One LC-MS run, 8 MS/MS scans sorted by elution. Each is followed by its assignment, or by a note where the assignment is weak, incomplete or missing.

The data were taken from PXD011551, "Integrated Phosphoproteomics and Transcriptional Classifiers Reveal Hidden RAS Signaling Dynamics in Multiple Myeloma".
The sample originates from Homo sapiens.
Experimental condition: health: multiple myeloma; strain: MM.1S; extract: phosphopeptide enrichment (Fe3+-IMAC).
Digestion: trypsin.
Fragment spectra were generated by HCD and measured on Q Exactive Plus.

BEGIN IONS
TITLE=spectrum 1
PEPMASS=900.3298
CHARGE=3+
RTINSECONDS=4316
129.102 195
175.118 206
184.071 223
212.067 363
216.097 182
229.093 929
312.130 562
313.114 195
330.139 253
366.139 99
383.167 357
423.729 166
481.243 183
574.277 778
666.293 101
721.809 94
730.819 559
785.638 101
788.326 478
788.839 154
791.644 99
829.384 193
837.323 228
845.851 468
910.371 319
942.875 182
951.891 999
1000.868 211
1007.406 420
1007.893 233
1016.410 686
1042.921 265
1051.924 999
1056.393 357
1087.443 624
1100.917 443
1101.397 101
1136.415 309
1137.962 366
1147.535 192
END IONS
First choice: NNTAAET[+79.9663]EDDES[+79.9663]DGEDRGGGTSGVR (firm)
Ion assignments: b2 (229.093) | y12++ (574.277) | b3-H2O (312.130) | y15-H3PO4++ (730.819) | y16-H3PO4++ (788.326) | y17-H3PO4++ (845.851) | y21-H3PO4++ (1100.917) | b2-NH3 (212.067) | b4-H2O (383.167) | y18-H3PO4++ (910.371) | b3 (330.139) | y16++ (837.323) | y19-H3PO4++ (1000.868) | y1 (175.118) | b3-NH3 (313.114) | y12 (1147.535) | y10++ (481.243) | internal-NT (216.097) | y9++ (423.729) | y14-H3PO4++ (666.293)

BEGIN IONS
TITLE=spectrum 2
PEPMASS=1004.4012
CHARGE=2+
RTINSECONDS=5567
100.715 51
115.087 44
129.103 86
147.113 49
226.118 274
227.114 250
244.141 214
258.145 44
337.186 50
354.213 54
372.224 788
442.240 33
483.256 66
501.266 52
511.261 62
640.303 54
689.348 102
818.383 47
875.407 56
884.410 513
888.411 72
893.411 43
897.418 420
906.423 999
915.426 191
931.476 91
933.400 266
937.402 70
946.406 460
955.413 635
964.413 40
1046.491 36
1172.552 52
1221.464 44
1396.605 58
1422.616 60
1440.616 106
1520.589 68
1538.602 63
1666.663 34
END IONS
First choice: SRPTS[+79.9663]EGS[+79.9663]DIESTEPQK (good)
Ion assignments: y3 (372.224) | p-H3PO4++ (955.413) | internal-PQ (226.118) | b2-NH3 (227.114) | b2 (244.141) | y6 (689.348) | y8 (931.476) | y1-H2O (129.103) | y4-H2O (483.256) | b14-H3PO4 (1538.602) | b5-H3PO4 (511.261) | y3-H2O (354.213) | b6-H3PO4 (640.303) | y11-H3PO4 (1172.552) | y4 (501.266) | y1 (147.113) | y7 (818.383) | y2-NH3 (258.145) | b11-H3PO4 (1221.464) | y9 (1046.491) | y15-H3PO4 (1666.663) | b4 (442.240)

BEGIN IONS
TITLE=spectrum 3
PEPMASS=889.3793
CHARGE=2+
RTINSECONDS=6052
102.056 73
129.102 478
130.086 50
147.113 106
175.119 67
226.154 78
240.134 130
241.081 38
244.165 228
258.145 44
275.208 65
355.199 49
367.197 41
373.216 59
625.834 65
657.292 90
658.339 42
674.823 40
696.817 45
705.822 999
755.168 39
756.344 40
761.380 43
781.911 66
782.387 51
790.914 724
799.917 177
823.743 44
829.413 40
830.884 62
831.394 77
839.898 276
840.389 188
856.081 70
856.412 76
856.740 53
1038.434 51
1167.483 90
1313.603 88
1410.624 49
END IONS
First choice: S[+79.9663]VTPPEEQQEAEEPK (fair); alternatively SVT[+79.9663]PPEEQQEAEEPK (speculative)
The doubt is over which residue is modified.
Ion assignments (top candidate): y12++ (705.822) | y1-H2O (129.102) | y2 (244.165) | p-H3PO4++ (840.389) | y1 (147.113) | y11++ (657.292) | y11 (1313.603) | y2-H2O (226.154) | imm. E (102.056) | y1-NH3 (130.086) | y12 (1410.624) | y3-H2O (355.199) | y12-H2O++ (696.817) | b4-H3PO4 (367.197) | y13++ (756.344)

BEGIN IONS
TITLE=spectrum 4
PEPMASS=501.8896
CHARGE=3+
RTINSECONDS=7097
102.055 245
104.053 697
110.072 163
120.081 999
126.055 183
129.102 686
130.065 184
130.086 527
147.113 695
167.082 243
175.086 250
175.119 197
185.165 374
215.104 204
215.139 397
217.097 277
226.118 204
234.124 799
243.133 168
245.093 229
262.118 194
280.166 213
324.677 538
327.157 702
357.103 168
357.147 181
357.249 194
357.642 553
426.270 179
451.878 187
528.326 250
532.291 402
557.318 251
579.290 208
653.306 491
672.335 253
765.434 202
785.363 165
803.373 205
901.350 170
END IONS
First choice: NFELVDSS[+79.9663]PC[+57.0215]KK (fair); alternatively NFELVDS[+79.9663]SPC[+57.0215]KK (speculative)
The doubt is over which residue is modified.
Ion assignments (top candidate): imm. F (120.081) | a2 (234.124) | y1 (147.113) | y1-H2O (129.102) | y1-NH3 (130.086) | y4 (532.291) | imm. E (102.055) | b2-NH3 (245.093) | y7-H3PO4 (803.373) | b2 (262.118) | y7 (901.350)

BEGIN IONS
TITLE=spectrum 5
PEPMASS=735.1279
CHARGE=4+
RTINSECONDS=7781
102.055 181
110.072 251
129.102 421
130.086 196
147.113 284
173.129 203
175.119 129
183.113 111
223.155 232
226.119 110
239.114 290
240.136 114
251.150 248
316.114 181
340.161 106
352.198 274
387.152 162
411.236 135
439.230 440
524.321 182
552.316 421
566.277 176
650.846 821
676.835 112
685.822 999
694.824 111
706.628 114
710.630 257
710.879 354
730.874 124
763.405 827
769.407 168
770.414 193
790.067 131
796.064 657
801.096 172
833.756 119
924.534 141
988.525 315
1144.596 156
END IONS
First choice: VTTHIPQT[+79.9663]PVRPETPNRTPSATLSEK (tentative); alternatively VTTHIPQTPVRPET[+79.9663]PNRTPSATLSEK (speculative)
The doubt is over which residue is modified.
Ion assignments (top candidate): y12++ (650.846) | y21+++ (796.064) | b4 (439.230) | y1-H2O (129.102) | b5 (552.316) | p-H3PO4++++ isotope (710.879) | y1 (147.113) | internal-THI (352.198) | p-H3PO4++++ (710.630) | imm. H (110.072) | a2 (173.129) | y1-NH3 (130.086) | b14-H3PO4++ (770.414) | a5 (524.321) | imm. E (102.055) | y21-H3PO4++ (1144.596) | a4 (411.236) | p-NH3++++ (730.874) | y22+++ (833.756) | b2-H2O (183.113) | internal-TTH (340.161)

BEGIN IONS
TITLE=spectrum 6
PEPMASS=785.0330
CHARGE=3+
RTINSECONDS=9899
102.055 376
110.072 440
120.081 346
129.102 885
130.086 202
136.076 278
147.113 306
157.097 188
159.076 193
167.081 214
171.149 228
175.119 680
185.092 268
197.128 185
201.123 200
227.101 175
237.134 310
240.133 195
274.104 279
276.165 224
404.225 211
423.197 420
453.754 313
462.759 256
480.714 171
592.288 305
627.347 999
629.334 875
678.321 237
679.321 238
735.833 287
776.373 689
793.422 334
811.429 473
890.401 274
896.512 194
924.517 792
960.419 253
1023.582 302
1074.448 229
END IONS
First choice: LRELDPSLVSANDS[+79.9663]PSGMQTR (firm)
Ion assignments: b5 (627.347) | b8 (924.517) | y7 (776.373) | y1 (175.119) | b7 (811.429) | y8-H3PO4++ (423.197) | imm. E (102.055) | b7-H2O (793.422) | b8-H2O++ (453.754) | y5 (592.288) | b9 (1023.582) | internal-PS (185.092) | b8++ (462.759) | y9-H3PO4 (960.419) | y6 (679.321) | y2 (276.165) | internal-PS-H2O (167.081) | y3 (404.225) | internal-SL (201.123) | internal-SA (159.076) | internal-PS-CO (157.097) | y9-H3PO4++ (480.714)

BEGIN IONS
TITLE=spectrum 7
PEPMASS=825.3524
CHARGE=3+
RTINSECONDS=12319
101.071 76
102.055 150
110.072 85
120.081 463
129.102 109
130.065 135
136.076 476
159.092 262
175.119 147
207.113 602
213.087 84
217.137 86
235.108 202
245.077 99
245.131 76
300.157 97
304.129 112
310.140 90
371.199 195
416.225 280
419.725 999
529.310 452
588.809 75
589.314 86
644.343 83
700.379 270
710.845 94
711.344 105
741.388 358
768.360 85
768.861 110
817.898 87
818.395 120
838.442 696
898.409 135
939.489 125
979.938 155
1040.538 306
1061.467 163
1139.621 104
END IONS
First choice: SFS[+79.9663]TGS[+79.9663]DLGHWVTTPPDIPGSR (tentative); alternatively SFS[+79.9663]T[+79.9663]GSDLGHWVTTPPDIPGSR (speculative); alternatively SFST[+79.9663]GS[+79.9663]DLGHWVTTPPDIPGSR (speculative)
The doubt is over which residue is modified.
Ion assignments (top candidate): y8++ (419.725) | y8 (838.442) | a2 (207.113) | imm. F (120.081) | y5 (529.310) | y7 (741.388) | y10 (1040.538) | y4 (416.225) | imm. W (159.092) | b2 (235.108) | y7++ (371.199) | y1 (175.119) | y9 (939.489) | b3-H3PO4 (304.129) | internal-TTP (300.157) | internal-PPD (310.140) | imm. H (110.072) | internal-PD (213.087) | y6 (644.343)

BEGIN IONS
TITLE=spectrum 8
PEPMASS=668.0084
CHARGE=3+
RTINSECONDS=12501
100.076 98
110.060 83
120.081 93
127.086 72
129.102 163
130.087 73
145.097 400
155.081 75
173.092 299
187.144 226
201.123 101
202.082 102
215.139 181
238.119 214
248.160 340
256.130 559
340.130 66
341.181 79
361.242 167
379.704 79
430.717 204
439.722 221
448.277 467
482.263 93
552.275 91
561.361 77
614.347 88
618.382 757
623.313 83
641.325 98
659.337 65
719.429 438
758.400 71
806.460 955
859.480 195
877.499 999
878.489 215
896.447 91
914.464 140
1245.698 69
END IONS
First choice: ATTLSNAVS[+79.9663]SLASTGLSLTK (fair); alternatively ATTLSNAVSS[+79.9663]LASTGLSLTK (speculative)
The doubt is over which residue is modified.
Ion assignments (top candidate): y9 (877.499) | y8 (806.460) | y6 (618.382) | b3-H2O (256.130) | y4 (448.277) | y7 (719.429) | a2 (145.097) | y2 (248.160) | b2 (173.092) | internal-TL-CO (187.144) | y9-H2O (859.480) | internal-TL (215.139) | y3 (361.242) | y1-H2O (129.102) | b10-H3PO4 (914.464) | internal-SN (202.082) | internal-LS (201.123) | b7-H2O (641.325) | y5 (561.361) | b2-H2O (155.081) | y1-NH3 (130.087) | b8 (758.400) | y13-H3PO4 (1245.698) | b7 (659.337)